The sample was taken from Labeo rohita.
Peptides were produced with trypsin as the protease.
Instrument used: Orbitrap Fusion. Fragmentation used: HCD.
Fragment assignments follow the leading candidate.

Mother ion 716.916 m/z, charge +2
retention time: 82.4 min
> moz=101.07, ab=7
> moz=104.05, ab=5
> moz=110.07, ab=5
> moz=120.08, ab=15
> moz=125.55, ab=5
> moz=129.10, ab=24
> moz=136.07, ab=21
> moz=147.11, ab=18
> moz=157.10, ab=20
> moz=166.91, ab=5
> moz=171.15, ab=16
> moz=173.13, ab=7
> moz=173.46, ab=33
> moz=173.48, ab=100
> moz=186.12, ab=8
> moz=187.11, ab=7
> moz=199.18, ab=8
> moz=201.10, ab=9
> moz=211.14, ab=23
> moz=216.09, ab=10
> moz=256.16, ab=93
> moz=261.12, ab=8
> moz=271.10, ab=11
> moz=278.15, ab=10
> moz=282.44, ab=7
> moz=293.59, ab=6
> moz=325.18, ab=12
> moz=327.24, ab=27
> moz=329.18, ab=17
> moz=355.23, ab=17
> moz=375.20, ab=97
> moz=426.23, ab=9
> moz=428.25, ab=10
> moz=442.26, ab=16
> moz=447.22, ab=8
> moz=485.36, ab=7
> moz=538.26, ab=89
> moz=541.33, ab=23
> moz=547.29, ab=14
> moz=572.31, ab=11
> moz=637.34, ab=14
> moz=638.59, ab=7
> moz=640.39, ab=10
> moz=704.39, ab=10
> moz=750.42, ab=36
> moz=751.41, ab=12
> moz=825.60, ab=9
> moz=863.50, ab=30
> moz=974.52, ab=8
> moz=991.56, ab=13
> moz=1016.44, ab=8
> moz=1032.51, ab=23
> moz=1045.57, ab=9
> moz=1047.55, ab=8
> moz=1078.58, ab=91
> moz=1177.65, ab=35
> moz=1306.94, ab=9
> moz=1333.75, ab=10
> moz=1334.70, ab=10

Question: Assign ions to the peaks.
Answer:
ion	m/z
y_1	147.11
y_2	278.15
y_3	375.20
y_4	538.26
y_5	637.34
y_6	750.42
y_7	863.50
y_8	991.56
y_9	1078.58
y_10	1177.65
y_12	1333.75
b_2	157.10
b_3	256.16
b_4	355.23
b_5	442.26
y_2-NH3	261.12
y_8-NH3	974.52
a_2	129.10
a_4	327.24
int(VS)	187.11
int(SQL)	329.18
int(VSQL)	428.25
immonium Q	101.07
immonium M	104.05
immonium Y	136.07

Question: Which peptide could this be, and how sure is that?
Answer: VGVVSQLLVYPMK (confidence 0.99)